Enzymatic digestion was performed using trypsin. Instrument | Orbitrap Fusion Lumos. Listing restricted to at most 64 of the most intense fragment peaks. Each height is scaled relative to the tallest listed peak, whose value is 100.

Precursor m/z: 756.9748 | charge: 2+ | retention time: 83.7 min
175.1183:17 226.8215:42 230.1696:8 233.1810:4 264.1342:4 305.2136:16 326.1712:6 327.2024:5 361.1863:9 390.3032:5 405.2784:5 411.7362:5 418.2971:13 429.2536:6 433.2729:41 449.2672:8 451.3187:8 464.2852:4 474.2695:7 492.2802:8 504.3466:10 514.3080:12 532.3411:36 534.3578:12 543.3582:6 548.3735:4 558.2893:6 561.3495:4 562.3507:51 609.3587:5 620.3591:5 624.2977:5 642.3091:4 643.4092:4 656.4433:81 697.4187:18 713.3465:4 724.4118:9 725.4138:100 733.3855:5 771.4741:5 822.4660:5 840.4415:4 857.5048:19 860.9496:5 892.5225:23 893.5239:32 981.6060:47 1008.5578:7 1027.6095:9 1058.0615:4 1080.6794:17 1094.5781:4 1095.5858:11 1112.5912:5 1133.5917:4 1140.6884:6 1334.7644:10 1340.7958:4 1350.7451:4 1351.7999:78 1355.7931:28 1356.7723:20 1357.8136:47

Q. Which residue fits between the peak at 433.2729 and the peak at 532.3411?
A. A difference of 99.0682 is observed; it matches valine (V), residue mass 99.0684.

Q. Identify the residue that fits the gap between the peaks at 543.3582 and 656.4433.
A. Between the peaks lies a gap of 113.0851, matching leucine or isoleucine (L/I), for which the residue mass is 113.0841.

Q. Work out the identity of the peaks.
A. 175.1183 is y1+ +R, 543.3582 is y5+, 656.4433 is y6+ +L, 771.4741 is y7+ +D, 981.6060 is y9+ +PL, 1080.6794 is y10+ +V, 433.2729 is b1+ +(+304.21)-Q, 532.3411 is b2+ +V, 857.5048 is b5+ +PLD, 1027.6095 is b7+ +LG, 1140.6884 is b8+ +L, 405.2784 is a1+, 504.3466 is a2+, 326.1712 is internal PLD, 609.3587 is internal PLDLGL, 305.2136 is tag ion

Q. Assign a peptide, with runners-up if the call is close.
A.
  (+304.21)-QVPLDLGLVVR (firm)

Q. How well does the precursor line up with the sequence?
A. Error -0.6 ppm vs. calculated m/z 756.9753.

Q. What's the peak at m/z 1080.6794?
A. m/z 1080.6794 is assigned as y10+, that is, the last 10 residues (VPLDLGLVVR), charge 1+.